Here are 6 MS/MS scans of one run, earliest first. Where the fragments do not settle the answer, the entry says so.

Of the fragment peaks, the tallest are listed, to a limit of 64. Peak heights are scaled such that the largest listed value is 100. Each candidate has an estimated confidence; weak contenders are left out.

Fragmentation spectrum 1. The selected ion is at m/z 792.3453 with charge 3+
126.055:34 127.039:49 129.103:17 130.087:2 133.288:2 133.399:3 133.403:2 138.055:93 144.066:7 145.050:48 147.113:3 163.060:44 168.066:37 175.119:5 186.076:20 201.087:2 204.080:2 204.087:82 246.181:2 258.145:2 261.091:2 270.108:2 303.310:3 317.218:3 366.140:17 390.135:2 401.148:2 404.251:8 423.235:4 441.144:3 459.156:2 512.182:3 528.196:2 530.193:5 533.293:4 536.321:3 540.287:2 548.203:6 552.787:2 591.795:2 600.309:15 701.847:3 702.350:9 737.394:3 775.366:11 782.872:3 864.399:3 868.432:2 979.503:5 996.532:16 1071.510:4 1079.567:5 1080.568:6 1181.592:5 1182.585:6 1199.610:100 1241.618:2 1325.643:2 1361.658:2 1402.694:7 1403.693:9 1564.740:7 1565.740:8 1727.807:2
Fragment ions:
ion	m/z
HexNAc fragment	138.055
HexNAc fragment	144.066
HexNAc-2H2O	168.066
y_1	175.119
HexNAc-H2O	186.076
HexNAc	204.087
HexHexNAc	366.140
y_3	423.235
Hex2HexNAc	528.196
y_4	536.321
Y1++	600.309
Y2++	701.847
y_6	737.394
Y3++	782.872
y_7	868.432
Y0	996.532
Y1	1199.610
Y2	1402.694
Y2 isotope	1403.693
Y3	1564.740
Y3 isotope	1565.740
Candidates:
  KMSN(HexNAc2Hex6)ITFR, probability 90%
Intensity explained: 58% | Source protein: Prenylcysteine oxidase 1 (Pcyox1, Q9CQF9)

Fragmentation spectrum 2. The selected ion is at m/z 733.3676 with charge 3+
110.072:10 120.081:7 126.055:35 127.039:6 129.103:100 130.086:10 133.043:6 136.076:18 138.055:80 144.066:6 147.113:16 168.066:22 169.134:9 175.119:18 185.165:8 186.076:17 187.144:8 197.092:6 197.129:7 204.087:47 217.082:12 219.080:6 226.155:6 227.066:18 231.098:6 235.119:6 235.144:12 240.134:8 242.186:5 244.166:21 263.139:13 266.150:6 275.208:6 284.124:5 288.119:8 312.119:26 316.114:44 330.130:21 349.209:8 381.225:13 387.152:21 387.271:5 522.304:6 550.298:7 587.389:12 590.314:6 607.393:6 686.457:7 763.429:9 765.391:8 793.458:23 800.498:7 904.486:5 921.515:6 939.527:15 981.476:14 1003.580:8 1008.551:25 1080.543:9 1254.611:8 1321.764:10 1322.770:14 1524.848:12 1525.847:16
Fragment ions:
ion	m/z
Y immonium	136.076
HexNAc fragment	138.055
HexNAc fragment	144.066
HexNAc-2H2O	168.066
y_1	175.119
HexNAc-H2O	186.076
HexNAc	204.087
a_2	235.144
b_2	263.139
y_3	387.271
y_5	587.389
y_6	686.457
y_7	800.498
Y0	1321.764
Y0 isotope	1322.770
Y1	1524.848
Y1 isotope	1525.847
Candidates:
  VYMKNVTVVLR carrying about 876 Da of N-glycan of unsettled composition, probability 90%

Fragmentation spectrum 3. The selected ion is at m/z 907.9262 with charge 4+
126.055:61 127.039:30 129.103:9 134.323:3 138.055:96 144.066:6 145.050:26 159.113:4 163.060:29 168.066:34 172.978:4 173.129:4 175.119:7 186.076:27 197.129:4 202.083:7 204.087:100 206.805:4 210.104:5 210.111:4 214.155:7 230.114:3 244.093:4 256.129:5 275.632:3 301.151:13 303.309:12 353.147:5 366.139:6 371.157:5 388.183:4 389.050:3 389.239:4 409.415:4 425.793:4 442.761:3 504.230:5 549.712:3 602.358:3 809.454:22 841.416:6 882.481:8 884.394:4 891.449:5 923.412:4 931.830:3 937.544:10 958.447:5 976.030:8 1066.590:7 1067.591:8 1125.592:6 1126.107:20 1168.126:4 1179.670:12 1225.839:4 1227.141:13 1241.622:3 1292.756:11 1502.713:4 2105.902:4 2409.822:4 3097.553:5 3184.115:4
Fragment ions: none made
Candidates: unidentified

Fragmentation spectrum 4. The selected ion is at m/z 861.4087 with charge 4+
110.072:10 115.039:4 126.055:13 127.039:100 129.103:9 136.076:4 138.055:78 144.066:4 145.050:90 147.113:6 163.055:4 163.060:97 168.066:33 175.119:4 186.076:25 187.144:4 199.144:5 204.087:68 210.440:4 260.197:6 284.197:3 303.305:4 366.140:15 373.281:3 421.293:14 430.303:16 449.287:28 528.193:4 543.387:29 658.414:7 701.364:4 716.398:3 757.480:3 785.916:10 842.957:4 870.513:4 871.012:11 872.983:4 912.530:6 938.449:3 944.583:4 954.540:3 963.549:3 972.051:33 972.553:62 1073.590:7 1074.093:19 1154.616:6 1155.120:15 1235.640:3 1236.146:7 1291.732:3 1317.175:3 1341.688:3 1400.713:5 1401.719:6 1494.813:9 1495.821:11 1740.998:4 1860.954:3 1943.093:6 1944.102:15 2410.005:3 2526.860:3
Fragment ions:
ion	m/z
H immonium	110.072
y_1-H2O	129.103
HexNAc fragment	138.055
HexNAc fragment	144.066
y_1	147.113
HexNAc-2H2O	168.066
HexNAc-H2O	186.076
y_3++	187.144
b_2	199.144
HexNAc	204.087
y_2	260.197
IGL internal	284.197
HexHexNAc	366.140
y_3	373.281
a_4	421.293
y_4	430.303
b_4	449.287
Hex2HexNAc	528.193
y_5	543.387
y_6	658.414
y_7	757.480
Y0++	870.513
Y1++	972.051
Y1++ isotope	972.553
Y2++	1073.590
Y3++	1154.616
Y3++ isotope	1155.120
Y4++	1235.640
Y4++ isotope	1236.146
y_12	1291.732
Y1	1943.093
Candidates:
  VVLHPN(HexNAc2Hex8)HSVVDIGLIK, probability 90%
Intensity explained: 53% | Source protein: Haptoglobin (Hp, Q61646)

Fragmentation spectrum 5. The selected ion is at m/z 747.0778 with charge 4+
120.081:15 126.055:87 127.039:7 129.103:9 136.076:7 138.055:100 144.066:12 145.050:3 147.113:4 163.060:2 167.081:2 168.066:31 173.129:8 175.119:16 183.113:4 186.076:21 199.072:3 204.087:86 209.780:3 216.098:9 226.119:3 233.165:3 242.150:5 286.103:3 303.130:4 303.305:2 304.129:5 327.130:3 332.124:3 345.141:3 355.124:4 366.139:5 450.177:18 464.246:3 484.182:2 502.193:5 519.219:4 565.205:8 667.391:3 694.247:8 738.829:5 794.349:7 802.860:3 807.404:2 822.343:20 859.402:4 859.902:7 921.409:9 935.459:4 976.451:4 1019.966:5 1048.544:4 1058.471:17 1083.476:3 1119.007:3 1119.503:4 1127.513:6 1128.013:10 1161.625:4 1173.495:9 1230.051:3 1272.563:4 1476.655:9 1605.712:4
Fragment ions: none made
Candidates: none found

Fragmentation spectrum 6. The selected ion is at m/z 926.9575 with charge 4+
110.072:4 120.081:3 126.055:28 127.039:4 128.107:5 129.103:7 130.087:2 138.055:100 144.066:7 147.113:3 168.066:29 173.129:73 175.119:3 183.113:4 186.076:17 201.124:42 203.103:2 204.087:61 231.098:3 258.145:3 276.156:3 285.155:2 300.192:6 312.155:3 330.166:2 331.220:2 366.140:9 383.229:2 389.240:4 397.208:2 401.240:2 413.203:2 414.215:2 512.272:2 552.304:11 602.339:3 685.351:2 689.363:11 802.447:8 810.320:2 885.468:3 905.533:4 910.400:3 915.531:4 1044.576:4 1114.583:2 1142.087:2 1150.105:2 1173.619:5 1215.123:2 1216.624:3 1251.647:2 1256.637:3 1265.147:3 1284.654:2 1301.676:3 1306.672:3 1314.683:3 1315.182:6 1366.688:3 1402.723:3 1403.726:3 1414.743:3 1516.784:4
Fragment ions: none made
Candidates: none found

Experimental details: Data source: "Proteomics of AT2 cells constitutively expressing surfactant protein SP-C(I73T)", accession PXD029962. The sample under study is from Mus musculus. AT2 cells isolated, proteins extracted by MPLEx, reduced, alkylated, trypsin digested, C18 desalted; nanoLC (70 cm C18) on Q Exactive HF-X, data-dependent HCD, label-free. Experimental condition: strain: C57BL/6J; material: isolated lung alveolar type 2 cells; genotype: wild type (WT/CreERT). Digestion enzyme: trypsin. How were the ions fragmented? By HCD.